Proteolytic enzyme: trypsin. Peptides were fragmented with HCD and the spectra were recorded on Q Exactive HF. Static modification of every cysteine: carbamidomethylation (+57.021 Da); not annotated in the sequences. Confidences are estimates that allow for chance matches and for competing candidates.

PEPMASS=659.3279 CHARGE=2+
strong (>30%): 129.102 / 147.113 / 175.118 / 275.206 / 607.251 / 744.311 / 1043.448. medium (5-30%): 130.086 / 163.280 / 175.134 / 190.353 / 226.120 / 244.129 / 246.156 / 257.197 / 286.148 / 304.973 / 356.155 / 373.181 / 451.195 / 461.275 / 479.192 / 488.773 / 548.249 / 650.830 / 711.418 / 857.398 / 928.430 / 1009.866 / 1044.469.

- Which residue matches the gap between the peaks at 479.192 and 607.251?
  The gap comes to 128.059. The residue that fits is glutamine (Q), residue mass 128.059.

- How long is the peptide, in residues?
  11 residues in total.

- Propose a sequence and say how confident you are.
  * [-17.0265]-QETHQHLADKK (99%)

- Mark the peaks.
  129.10	y1-H2O
130.09	y1-NH3
147.11	y1
244.13	internal DK
257.20	y2-H2O
275.21	y2
451.20	a4
461.28	y4
479.19	b4
488.77	y8^2
607.25	b5
711.42	y6
744.31	b6
857.40	b7
928.43	b8

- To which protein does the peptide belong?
  Small ribosomal subunit protein uS5m (Mrps5, Q99N87), residues 358 to 368.

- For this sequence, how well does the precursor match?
  The calculated m/z is 659.3309, so the error is -4.6 ppm.

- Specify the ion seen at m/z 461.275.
  The peak at m/z 461.275 belongs to y4, i.e. the last 4 residues (ADKK), charge 1+.